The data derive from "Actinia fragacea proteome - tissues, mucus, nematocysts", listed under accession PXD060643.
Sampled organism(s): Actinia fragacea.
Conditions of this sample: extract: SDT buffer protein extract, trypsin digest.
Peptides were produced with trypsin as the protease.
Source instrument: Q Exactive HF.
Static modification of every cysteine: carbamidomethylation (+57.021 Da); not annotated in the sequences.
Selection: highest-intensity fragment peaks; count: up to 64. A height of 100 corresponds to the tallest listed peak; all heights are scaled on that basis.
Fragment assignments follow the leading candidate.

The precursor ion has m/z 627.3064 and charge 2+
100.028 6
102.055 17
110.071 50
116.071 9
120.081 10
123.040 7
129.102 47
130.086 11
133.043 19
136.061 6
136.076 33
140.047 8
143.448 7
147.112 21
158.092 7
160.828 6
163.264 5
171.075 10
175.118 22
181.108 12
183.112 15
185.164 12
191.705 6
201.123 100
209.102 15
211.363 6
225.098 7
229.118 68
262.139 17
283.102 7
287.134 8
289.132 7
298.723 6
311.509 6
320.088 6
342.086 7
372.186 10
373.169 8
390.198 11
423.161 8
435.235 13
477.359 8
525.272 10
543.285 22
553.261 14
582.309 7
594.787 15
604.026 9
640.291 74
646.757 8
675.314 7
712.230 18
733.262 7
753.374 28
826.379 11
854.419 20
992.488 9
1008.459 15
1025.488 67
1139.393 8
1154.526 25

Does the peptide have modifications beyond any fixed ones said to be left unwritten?
No, none to report.

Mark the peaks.
201.123 (a2), 640.291 (y5), 229.118 (b2), 1025.488 (y9), 129.102 (y1-H2O), 136.076 (immonium Y), 753.374 (y6), 1154.526 (y10), 147.112 (y1), 854.419 (y7), 102.055 (immonium E), 262.139 (y2), 1008.459 (y9-NH3), 553.261 (y4), 390.198 (y3), 130.086 (y1-NH3), 372.186 (y3-H2O), 373.169 (y3-NH3)

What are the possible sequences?
VEGNTISYQDK
Match confidence: almost certain

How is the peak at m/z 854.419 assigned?
Assignment for m/z 854.419: y7, i.e. the last 7 residues (TISYQDK), charge 1+.